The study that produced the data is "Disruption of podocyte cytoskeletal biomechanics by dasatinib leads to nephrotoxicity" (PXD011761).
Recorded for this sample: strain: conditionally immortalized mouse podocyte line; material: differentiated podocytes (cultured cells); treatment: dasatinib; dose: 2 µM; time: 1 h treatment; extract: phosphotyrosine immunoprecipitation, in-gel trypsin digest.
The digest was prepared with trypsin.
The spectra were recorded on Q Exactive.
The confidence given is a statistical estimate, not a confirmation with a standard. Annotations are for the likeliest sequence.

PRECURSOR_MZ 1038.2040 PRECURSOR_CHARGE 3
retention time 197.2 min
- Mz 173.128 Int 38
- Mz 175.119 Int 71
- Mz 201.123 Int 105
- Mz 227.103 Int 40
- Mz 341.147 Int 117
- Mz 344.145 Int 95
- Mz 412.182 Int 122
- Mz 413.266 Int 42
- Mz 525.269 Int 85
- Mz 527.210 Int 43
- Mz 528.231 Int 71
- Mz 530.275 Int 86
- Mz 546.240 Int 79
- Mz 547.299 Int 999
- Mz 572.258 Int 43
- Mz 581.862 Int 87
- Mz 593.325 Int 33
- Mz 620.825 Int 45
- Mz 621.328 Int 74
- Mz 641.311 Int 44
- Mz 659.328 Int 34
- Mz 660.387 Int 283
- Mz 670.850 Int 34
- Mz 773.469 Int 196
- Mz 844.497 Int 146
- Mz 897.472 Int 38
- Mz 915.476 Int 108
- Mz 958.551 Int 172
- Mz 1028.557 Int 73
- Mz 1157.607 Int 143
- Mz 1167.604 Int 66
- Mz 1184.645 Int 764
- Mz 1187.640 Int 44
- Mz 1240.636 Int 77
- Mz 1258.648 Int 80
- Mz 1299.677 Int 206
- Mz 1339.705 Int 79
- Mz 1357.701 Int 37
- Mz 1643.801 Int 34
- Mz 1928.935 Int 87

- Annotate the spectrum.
  a2 = 173.128 | y1 = 175.119 | b2 = 201.123 | int PE = 227.103 | int PEN = 341.147 | int LDD = 344.145 | int PENA = 412.182 | int PENAL = 525.269 | b5-H2O = 528.231 | y5-NH3 = 530.275 | b5 = 546.240 | y5 = 547.299 | b11-H2O 2+ = 620.825 | b11-NH3 2+ = 621.328 | b6-H2O = 641.311 | b6 = 659.328 | y6 = 660.387 | b12-NH3 2+ = 670.850 | y7 = 773.469 | y8 = 844.497 | b8-H2O = 897.472 | b8 = 915.476 | y9 = 958.551 | b9 = 1028.557 | b10 = 1157.607 | y11-NH3 = 1167.604 | y11 = 1184.645 | b11-H2O = 1240.636 | b11 = 1258.648 | y12 = 1299.677 | b12-H2O = 1339.705 | b12 = 1357.701 | b17 = 1928.935

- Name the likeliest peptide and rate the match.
  LSESELKQLETVLDDLDPENALLPAGFR [0.99]